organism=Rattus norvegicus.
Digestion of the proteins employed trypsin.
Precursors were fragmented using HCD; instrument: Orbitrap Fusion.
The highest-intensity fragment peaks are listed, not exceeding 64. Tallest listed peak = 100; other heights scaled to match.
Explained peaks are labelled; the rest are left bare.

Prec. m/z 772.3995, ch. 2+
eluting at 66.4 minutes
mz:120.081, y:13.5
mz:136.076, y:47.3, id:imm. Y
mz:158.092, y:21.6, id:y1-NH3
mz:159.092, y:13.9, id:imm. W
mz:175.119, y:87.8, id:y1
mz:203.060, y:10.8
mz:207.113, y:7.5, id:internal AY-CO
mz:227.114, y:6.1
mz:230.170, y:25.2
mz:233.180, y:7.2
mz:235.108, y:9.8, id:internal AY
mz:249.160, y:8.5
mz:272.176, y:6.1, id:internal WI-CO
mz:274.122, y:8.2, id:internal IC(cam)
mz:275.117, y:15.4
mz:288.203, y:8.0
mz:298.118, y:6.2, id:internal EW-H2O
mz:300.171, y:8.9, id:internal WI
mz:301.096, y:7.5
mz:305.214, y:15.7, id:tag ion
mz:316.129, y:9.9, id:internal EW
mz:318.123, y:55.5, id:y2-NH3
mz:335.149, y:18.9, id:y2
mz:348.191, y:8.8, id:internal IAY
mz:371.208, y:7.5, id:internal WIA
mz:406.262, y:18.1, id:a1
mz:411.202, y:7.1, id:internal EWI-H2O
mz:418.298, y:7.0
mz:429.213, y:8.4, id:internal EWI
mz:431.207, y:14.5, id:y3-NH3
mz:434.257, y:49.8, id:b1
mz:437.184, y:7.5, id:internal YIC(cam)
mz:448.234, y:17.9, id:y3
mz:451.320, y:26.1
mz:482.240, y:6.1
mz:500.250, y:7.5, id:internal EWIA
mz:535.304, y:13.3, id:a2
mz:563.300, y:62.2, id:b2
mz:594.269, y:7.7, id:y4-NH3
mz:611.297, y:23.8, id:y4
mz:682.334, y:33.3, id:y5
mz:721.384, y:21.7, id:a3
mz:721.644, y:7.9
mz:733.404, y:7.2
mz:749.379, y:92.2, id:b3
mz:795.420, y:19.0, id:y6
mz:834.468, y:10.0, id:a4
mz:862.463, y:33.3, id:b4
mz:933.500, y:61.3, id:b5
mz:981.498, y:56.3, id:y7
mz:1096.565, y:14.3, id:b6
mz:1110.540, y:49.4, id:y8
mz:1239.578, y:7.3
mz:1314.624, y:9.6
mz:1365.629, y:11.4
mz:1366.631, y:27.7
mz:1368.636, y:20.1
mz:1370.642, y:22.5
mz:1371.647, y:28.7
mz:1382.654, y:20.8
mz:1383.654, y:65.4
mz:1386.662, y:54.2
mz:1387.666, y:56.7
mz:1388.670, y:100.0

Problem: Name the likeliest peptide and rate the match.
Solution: (tmtpro)-EEWIAYIC(cam)R
Confidence: 99%